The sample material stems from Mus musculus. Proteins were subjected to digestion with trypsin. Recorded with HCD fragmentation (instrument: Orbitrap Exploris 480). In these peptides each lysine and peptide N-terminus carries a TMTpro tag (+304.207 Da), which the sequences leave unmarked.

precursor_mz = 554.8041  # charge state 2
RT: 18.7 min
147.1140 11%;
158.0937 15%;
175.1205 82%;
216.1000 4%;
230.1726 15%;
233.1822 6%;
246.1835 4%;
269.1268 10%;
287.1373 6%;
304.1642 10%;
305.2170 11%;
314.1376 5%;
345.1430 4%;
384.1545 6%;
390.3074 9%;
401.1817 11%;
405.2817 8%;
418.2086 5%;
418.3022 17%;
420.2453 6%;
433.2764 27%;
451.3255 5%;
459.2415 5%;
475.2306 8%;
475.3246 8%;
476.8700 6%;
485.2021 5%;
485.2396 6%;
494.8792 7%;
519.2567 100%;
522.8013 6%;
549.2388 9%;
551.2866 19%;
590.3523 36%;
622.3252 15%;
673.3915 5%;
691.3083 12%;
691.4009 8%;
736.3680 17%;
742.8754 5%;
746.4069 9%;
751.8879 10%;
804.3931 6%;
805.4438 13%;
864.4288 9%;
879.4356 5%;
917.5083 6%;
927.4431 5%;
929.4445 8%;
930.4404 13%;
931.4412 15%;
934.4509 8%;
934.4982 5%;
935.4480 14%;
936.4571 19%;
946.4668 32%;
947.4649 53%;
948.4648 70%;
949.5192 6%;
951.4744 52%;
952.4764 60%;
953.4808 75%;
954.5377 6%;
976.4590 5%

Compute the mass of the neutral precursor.
Applying (m/z − 1.00728) × 2 yields 1107.594 Da.

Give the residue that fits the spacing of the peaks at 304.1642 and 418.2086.
Difference 114.0444, in line with asparagine (N) (residue mass 114.0429).

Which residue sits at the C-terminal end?
Arginine, symbol R.

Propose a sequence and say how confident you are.
- LGDTNER: 99%

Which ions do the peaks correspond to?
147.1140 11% n/a;
158.0937 15% y(1)-NH3;
175.1205 82% y(1);
216.1000 4% n/a;
230.1726 15% n/a;
233.1822 6% n/a;
246.1835 4% n/a;
269.1268 10% n/a;
287.1373 6% y(2)-NH3;
304.1642 10% y(2);
305.2170 11% tag ion;
314.1376 5% n/a;
345.1430 4% internal-TNE;
384.1545 6% n/a;
390.3074 9% a(1);
401.1817 11% y(3)-NH3;
405.2817 8% n/a;
418.2086 5% y(3);
418.3022 17% b(1);
420.2453 6% n/a;
433.2764 27% n/a;
451.3255 5% n/a;
459.2415 5% n/a;
475.2306 8% n/a;
475.3246 8% b(2);
476.8700 6% n/a;
485.2021 5% n/a;
485.2396 6% n/a;
494.8792 7% n/a;
519.2567 100% y(4);
522.8013 6% n/a;
549.2388 9% n/a;
551.2866 19% n/a;
590.3523 36% b(3);
622.3252 15% n/a;
673.3915 5% b(4)-H2O;
691.3083 12% y(6);
691.4009 8% b(4);
736.3680 17% n/a;
742.8754 5% n/a;
746.4069 9% n/a;
751.8879 10% n/a;
804.3931 6% n/a;
805.4438 13% b(5);
864.4288 9% n/a;
879.4356 5% n/a;
917.5083 6% n/a;
927.4431 5% n/a;
929.4445 8% n/a;
930.4404 13% n/a;
931.4412 15% n/a;
934.4509 8% n/a;
934.4982 5% n/a;
935.4480 14% n/a;
936.4571 19% n/a;
946.4668 32% n/a;
947.4649 53% n/a;
948.4648 70% n/a;
949.5192 6% n/a;
951.4744 52% n/a;
952.4764 60% n/a;
953.4808 75% n/a;
954.5377 6% n/a;
976.4590 5% n/a

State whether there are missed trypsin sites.
No missed cleavages.

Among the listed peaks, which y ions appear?
y1, y2, y3, y4 and y6.

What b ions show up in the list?
b1, b2, b3, b4 and b5.